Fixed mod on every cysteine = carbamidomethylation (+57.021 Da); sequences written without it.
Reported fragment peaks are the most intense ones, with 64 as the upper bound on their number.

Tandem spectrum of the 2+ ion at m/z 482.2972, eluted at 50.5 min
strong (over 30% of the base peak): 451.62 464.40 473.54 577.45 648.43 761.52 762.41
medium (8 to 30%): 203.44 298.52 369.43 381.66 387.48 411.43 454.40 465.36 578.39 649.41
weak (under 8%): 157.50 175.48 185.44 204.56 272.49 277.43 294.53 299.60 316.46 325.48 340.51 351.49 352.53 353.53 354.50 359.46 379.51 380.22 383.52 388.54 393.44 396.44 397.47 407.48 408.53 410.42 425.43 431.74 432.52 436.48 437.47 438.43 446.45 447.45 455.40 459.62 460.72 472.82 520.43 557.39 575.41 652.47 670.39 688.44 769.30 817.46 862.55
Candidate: TTIAGLIFK [secure]
Calculated mass: 962.5801 Da | Precursor mass error: -0.2 ppm | Explained intensity: 60% | Backbone bonds with an ion: 5 of 8 | Protein match: Proteasome subunit beta (CHLRE_10g424400v5, A8ICB3) | Protein positions: 35-43 | Organism: Chlamydomonas reinhardtii | Neutral mass: 962.580 Da | Specificity: one end was not made by the enzyme | Residues the ladder does not order: G5-L6, F8-K9
Marked peaks:
  761.52 y7
  473.54 parent-H2O++
  648.43 y6
  762.41 y7 isotope
  577.45 y5
  298.52 b3-H2O
  649.41 y6 isotope
  203.44 b2
  381.66 y7++
  369.43 b4-H2O
  387.48 b4
  578.39 y5 isotope
  316.46 b3
  175.48 a2
  294.53 y2
  407.48 y3
  277.43 y2-NH3
  185.44 b2-H2O
  388.54 b4 isotope

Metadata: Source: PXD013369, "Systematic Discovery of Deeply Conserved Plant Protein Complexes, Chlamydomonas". The sample was taken from Chlamydomonas reinhardtii. Experimental condition: run type: fraction series; material: whole cells; fraction: 50. The digesting enzyme was trypsin. MS/MS fragmentation: CID. Expect fragment mass errors of up to 0.5 m/z.